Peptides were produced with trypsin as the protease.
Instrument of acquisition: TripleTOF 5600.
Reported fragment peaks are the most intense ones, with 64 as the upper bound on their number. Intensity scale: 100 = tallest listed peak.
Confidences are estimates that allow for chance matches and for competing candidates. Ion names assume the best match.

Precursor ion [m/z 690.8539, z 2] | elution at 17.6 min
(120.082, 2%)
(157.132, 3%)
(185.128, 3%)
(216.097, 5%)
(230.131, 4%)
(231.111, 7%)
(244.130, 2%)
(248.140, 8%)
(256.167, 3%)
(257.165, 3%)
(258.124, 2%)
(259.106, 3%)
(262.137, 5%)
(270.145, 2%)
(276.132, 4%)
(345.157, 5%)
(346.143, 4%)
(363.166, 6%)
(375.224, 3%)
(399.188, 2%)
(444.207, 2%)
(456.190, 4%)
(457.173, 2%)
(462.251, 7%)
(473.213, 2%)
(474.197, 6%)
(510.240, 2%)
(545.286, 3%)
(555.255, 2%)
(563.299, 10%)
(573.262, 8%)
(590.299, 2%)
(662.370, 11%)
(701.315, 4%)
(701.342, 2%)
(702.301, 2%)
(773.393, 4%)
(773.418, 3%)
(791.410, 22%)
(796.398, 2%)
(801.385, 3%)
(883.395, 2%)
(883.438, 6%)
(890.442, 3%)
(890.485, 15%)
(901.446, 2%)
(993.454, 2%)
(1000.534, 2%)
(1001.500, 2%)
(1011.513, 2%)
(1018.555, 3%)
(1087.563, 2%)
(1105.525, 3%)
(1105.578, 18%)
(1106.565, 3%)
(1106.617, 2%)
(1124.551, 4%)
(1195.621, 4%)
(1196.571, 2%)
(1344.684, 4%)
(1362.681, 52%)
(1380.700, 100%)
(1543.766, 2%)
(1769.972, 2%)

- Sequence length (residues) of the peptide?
  Length: 12 residues.

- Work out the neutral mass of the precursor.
  Subtract 1.00728 from the m/z and multiply the result by 2: 1379.693 Da.

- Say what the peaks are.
  262.137 [y(2) +DK]; 375.224 [y(3) +I]; 462.251 [y(4) +S]; 563.299 [y(5) +T]; 662.370 [y(6) +V]; 791.410 [y(7) +E]; 890.485 [y(8) +V]; 1018.555 [y(9) +Q]; 1105.578 [y(10) +S]; 276.132 [b(2) +QF]; 363.166 [b(3) +S]; 590.299 [b(5) +QV]; 244.130 [y(2)-H2O]; 545.286 [y(5)-H2O]; 773.393 [y(7)-H2O]; 1000.534 [y(9)-H2O]; 1001.500 [y(9)-NH3]; 1087.563 [y(10)-H2O]; 258.124 [b(2)-H2O]; 259.106 [b(2)-NH3]; 345.157 [b(3)-H2O]; 346.143 [b(3)-NH3]; 473.213 [b(4)-H2O]; 474.197 [b(4)-NH3]; 573.262 [b(5)-NH3]; 701.315 [b(6)-H2O]; 702.301 [b(6)-NH3]; 801.385 [b(7)-NH3]; 901.446 [b(8)-H2O]; 248.140 [a(2)]; 1380.700 [precursor]; 216.097 [SQ internal]; 444.207 [SQVE internal]; 120.082 [imm(F)]; 1106.565 [y(10) 13C]

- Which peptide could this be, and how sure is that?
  {"QFSQVEVTSIDK": "confident, 99%"}

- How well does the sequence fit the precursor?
  By calculation the m/z is 690.8539, which means an error of 0.0 ppm.

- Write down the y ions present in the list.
  y2, y3, y4, y5, y6, y7, y8, y9 and y10.

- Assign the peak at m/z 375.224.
  The ion y(3) accounts for m/z 375.224: the last 3 residues (IDK), charge 1+.